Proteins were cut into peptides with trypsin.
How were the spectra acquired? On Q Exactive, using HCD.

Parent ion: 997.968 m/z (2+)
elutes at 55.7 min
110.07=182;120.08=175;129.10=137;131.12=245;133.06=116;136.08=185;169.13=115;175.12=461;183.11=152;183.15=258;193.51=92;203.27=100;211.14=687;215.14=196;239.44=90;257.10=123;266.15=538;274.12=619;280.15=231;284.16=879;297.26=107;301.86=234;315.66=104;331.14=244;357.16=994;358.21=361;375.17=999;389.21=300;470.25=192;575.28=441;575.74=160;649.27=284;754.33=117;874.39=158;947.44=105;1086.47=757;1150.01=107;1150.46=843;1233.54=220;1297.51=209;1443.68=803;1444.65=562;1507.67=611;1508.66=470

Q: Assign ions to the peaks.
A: 120.08: immonium F; 175.12: y1; 183.15: int LP-CO; 211.14: int LP; 215.14: int TL; 274.12: b2; 357.16: b3-H2O; 358.21: int PLF; 375.17: b3; 389.21: y3; 470.25: b4-H2O; 575.28: y5; 575.74: y10++; 649.27: y11++; 754.33: y13++; 874.39: y8-CH4SO; 1150.46: y10; 1233.54: y11-CH4SO; 1297.51: y11; 1443.68: y13-CH4SO; 1507.67: y13

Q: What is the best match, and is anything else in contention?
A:
#1 LC(cam)TLPLFPDM(ox)TDADVDR, very high, 99%

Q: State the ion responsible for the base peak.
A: What appears at m/z 375.17 is b3, namely the first 3 residues (LCT), charge 1+.